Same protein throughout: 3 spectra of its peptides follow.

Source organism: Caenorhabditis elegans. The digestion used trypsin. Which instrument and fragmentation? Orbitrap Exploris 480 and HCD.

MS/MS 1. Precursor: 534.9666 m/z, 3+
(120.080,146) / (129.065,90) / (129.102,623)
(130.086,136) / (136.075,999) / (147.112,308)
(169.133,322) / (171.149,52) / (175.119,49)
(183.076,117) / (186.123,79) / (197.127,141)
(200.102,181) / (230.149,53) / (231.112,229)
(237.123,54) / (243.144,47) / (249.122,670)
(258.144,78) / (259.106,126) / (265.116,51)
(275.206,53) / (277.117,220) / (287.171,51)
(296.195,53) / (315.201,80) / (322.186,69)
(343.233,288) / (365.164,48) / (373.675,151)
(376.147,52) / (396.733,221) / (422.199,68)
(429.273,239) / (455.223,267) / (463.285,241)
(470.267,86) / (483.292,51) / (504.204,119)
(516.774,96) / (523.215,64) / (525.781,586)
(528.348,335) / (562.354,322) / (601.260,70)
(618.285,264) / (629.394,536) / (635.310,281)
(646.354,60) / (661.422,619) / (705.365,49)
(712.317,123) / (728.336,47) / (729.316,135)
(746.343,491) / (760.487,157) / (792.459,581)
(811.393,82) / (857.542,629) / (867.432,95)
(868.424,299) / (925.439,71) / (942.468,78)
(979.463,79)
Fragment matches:
147.11 → y1 +K
275.21 → y2 +K
463.29 → y4 +ST
562.35 → y5 +V
661.42 → y6 +V
760.49 → y7 +V
857.54 → y8 +P
429.27 → y8++
243.14 → b2 +KN
455.22 → b4 +PD
618.29 → b5 +Y
746.34 → b6 +Q
373.68 → b6++
422.20 → b7++ +P
942.47 → b8 +V
129.10 → y1-H2O
130.09 → y1-NH3
322.19 → b3-H2O
601.26 → b5-NH3
728.34 → b6-H2O
729.32 → b6-NH3
365.16 → b6-NH3++
925.44 → b8-NH3
169.13 → internal PV-CO
197.13 → internal PV
230.15 → internal TK
296.20 → internal PVV
376.15 → internal PDY
504.20 → internal PDYQ
136.08 → immonium Y
Sequences that fit: {"KNPDYQPVVVSTKK": "near certain"}

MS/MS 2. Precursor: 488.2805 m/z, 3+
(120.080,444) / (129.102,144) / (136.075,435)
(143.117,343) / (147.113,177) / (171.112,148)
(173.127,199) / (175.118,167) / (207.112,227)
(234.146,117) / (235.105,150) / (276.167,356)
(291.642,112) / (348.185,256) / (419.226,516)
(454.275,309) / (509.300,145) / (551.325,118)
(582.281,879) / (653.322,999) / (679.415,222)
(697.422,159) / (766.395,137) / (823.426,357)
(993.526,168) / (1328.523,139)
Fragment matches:
147.11 → y1 +K
234.15 → y2 +S
348.19 → y3 +N
419.23 → y4 +A
582.28 → y5 +Y
291.64 → y5++
653.32 → y6 +A
766.40 → y7 +L
823.43 → y8 +G
993.53 → y10 +GL
697.42 → b8
509.30 → b6-H2O
679.42 → b8-H2O
129.10 → a2
143.12 → internal LG-CO
171.11 → internal LG
207.11 → internal AY-CO
235.11 → internal AY
136.08 → immonium Y
Sequences that fit: {"VGSILGLGLAYANSK": "near certain"}

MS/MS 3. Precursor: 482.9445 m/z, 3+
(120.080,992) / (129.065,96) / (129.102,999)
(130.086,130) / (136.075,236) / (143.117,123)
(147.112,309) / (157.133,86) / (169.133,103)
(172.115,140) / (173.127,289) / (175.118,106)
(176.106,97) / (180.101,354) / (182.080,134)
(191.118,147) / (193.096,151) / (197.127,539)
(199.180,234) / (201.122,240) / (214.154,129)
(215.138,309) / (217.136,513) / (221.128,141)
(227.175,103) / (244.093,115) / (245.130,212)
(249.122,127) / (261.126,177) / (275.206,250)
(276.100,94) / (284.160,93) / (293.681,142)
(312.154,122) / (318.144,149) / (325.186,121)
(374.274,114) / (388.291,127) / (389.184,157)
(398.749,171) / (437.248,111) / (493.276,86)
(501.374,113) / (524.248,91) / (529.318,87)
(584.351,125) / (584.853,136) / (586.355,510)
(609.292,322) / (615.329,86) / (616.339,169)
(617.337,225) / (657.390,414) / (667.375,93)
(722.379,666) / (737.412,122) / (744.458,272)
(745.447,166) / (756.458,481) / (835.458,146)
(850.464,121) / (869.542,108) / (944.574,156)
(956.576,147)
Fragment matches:
147.11 → y1 +K
275.21 → y2 +K
374.27 → y3 +V
586.36 → y5 +PD
293.68 → y5++
657.39 → y6 +A
756.46 → y7 +V
869.54 → y8 +I
956.58 → y9 +S
529.32 → y10++ +T
129.10 → y1-H2O
130.09 → y1-NH3
215.14 → a2
312.15 → internal PDV
120.08 → immonium F
Sequences that fit: {"EIFTSIVAPDVKK": "near certain"}

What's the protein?
26S proteasome non-ATPase regulatory subunit 2 (rpn-1, Q9GZH5).

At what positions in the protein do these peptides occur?
EIFTSIVAPDVKK (96-108), VGSILGLGLAYANSK (467-481), KNPDYQPVVVSTKK (968-981).

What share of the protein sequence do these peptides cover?
That is 42 of 981 residues, so 4%.